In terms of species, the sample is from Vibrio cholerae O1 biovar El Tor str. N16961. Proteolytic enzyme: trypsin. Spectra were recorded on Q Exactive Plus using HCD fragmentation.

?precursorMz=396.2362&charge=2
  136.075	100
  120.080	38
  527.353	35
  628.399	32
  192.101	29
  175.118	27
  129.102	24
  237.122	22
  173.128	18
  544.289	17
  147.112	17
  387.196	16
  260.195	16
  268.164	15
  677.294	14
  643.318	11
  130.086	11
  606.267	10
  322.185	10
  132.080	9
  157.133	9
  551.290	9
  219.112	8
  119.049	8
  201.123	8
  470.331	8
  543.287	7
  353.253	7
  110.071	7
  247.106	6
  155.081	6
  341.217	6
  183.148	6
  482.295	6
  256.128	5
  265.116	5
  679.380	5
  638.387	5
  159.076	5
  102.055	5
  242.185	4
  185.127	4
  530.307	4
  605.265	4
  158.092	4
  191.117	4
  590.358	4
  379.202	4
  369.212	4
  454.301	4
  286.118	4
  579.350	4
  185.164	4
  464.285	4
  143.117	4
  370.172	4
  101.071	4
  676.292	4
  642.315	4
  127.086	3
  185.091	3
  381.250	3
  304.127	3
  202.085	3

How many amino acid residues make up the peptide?
7 amino acid residues.

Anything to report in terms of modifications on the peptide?
No reportable modification.

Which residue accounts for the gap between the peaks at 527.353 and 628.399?
gap=101.046; residue=threonine (T); residue mass=101.048

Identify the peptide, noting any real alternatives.
YTGPLLK [very high, 99%]

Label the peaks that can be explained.
129.102 = y1-H2O+ | 130.086 = y1-NH3+ | 136.075 = imm. Y | 147.112 = y1+ | 237.122 = a2+ | 242.185 = y2-H2O+ | 247.106 = b2-H2O+ | 256.128 = internal TGP | 260.195 = y2+ | 265.116 = b2+ | 268.164 = internal GPL | 304.127 = b3-H2O+ | 369.212 = internal TGPL | 381.250 = internal GPLL | 470.331 = y4+ | 527.353 = y5+ | 628.399 = y6+

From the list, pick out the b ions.
b2.

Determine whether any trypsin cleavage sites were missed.
Missed sites: 0.

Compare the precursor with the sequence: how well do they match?
m/z calculated: 396.2367. Resulting error: -1.3 ppm.

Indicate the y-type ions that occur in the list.
y1, y2, y4, y5 and y6.